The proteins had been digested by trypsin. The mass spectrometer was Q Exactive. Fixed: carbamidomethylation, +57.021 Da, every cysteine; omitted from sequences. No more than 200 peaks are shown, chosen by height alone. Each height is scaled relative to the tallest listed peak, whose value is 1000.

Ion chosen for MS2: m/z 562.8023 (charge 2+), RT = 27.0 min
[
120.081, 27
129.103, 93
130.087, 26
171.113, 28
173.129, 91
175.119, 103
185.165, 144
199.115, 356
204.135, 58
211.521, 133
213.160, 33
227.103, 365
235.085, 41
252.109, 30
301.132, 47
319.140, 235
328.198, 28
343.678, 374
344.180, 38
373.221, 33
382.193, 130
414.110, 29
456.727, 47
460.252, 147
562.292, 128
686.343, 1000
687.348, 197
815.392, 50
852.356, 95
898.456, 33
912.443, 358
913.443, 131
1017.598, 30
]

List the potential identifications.
LVPEPESPTR
P(correct): 99%
Next best: n/a

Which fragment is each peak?
m/z 686.343: y6
m/z 343.678: y6^2
m/z 227.103: int. PE
m/z 912.443: y8
m/z 687.348: y6+i
m/z 460.252: y4
m/z 185.165: a2
m/z 913.443: y8+i
m/z 175.119: y1
m/z 815.392: y7
m/z 456.727: y8^2
m/z 344.180: y6^2+i
m/z 373.221: y3
m/z 213.160: b2

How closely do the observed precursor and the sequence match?
Referenced to the computed m/z of 562.8009, the error is +2.4 ppm.

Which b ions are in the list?
b2.

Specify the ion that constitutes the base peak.
m/z 686.343 is identified as y6, representing the last 6 residues (PESPTR), charge 1+.